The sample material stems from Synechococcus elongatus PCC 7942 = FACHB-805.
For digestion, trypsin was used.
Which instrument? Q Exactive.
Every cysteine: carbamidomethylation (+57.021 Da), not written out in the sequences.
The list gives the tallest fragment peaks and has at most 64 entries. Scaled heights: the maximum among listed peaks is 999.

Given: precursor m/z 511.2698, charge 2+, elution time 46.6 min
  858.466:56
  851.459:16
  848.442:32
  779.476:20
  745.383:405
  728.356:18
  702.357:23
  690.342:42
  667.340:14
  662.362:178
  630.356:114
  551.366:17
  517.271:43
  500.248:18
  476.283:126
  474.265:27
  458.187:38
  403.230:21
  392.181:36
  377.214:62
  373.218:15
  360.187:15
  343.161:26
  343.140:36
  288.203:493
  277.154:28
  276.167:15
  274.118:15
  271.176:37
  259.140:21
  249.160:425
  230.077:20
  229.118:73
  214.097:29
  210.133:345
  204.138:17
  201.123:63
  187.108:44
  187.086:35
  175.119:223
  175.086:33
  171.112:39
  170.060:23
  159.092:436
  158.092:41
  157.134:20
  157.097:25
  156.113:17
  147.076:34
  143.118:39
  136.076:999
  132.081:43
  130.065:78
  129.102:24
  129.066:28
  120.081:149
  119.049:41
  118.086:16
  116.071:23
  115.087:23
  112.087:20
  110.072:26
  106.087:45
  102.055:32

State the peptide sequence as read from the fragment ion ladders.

Converting the precursor at m/z 511.2698 (2+) to neutral mass gives 1020.525 Da.

y series, reading in from the C-terminus, initial value water plus a proton (19.018):
y1 175.119: +156.101 = R
y2 288.203: +113.084 = L/I
y3 403.230: +115.027 = D
y4 517.271: +114.041 = N
y5 630.356: +113.085 = L/I
y6 745.383: +115.027 = D
y7 858.466: +113.083 = L/I
Step from the last y ion to MH+: 163.07 = Y

b ladder as read from the N-terminus, with a proton (1.007) as the base:
b2 277.154: +276.147 = a gap that could be L/I + Y
b3 392.181: +115.027 = D

The peptide YIDLNDIR is the match, with a theoretical mass of 1020.524 Da. Note that the steps do not separate L from I.

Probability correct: 0.99
Fragment ions:
175.119 → y1
288.203 → y2
403.230 → y3
517.271 → y4
259.140 → y4²⁺
630.356 → y5
745.383 → y6
858.466 → y7
277.154 → b2
392.181 → b3
158.092 → y1-NH3
271.176 → y2-NH3
500.248 → y4-NH3
728.356 → y6-NH3
249.160 → a2
201.123 → ID-CO internal
229.118 → ID internal
230.077 → ND internal
343.161 → DLN internal
458.187 → DLND internal
112.087 → imm R-NH3
136.076 → imm Y